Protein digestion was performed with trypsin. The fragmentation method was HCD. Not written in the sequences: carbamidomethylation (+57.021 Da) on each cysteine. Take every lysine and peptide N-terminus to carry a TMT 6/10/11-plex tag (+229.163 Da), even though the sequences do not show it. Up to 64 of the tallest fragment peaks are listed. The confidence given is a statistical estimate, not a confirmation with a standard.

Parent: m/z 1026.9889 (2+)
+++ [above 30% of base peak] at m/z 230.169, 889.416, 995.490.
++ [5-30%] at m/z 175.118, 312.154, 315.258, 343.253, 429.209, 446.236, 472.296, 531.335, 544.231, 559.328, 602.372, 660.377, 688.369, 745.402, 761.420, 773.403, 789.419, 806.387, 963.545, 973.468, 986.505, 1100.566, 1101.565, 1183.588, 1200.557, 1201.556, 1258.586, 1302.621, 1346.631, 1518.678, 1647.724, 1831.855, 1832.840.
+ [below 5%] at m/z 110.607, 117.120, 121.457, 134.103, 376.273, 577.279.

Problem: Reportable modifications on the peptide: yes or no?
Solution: Yes. To report: oxidation on M9.

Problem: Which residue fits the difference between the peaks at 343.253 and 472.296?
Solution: Observed difference: 129.043. Matching residue: glutamate (E). Residue mass: 129.043.

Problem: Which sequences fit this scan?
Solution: IESETPVDM[+15.9949]AASMPSSR
Chance of being right: 0.98

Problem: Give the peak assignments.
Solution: 230.169 is intact tag, 889.416 is y9-CH4SO, 688.369 is b4, 472.296 is b2, 789.419 is b5, 343.253 is b1, 315.258 is a1, 446.236 is y4, 660.377 is a4, 429.209 is y4-NH3, 175.118 is y1, 559.328 is b3, 312.154 is PVD internal, 1100.566 is b8, 761.420 is a5, 806.387 is y8, 531.335 is a3, 577.279 is y5

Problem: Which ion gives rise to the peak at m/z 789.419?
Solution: That's b5 at m/z 789.419, in other words the first 5 residues (IESET), charge 1+.